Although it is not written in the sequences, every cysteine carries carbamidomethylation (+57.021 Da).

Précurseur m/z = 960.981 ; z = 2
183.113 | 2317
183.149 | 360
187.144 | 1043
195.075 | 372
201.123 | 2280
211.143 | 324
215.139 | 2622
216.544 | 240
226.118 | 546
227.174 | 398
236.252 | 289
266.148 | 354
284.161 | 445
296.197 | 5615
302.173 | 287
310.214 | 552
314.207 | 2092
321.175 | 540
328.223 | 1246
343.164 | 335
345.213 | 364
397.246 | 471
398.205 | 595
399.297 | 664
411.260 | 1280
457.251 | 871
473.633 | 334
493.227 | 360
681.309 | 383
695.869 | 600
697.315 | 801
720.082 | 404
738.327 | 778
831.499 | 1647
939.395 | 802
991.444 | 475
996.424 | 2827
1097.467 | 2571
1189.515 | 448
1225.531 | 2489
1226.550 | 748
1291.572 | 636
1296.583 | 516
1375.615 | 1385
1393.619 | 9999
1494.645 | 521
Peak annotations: y3 +SSK at 321.18; y5 +GD at 493.23; y7 +TS at 681.31; y8 +G at 738.33; y11 +SGG at 939.40; y12 +G at 996.42; y13 +T at 1097.47; y15 +GA at 1225.53; y16 +A at 1296.58; y17 +P at 1393.62; y17^2 at 697.32; y18 +T at 1494.65; b2 +VT at 201.12; b3 +L at 314.21; y17-18 at 1375.62; b2-18 at 183.11; b3-18 at 296.20; TL-28 internal at 187.14; TL internal at 215.14; PAG internal at 226.12; LL internal at 227.17; TLL-18 internal at 310.21; TLL internal at 328.22; PAGAT internal at 398.21
Possible identities:
1. VTLLTPAGATGSGGGTSGDSSK (firm, 99%)
Mods: none
Elemental formula: C78H133N23O33
Monoisotopic mass: 1919.9436 Da
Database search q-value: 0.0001
Protein match: Regulator of nonsense transcripts 3B (UPF3B, Q9BZI7)
Position in protein: 14-35

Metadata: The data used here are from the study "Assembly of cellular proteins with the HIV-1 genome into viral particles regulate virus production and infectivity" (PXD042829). Sample species: Homo sapiens. Experimental condition: strain: SupT1; material: whole-cell lysate; dataset: whole-cell proteome. The protease used was trypsin. Note that the instrument was Q Exactive. Note that fragments of known charge are reported as if singly charged.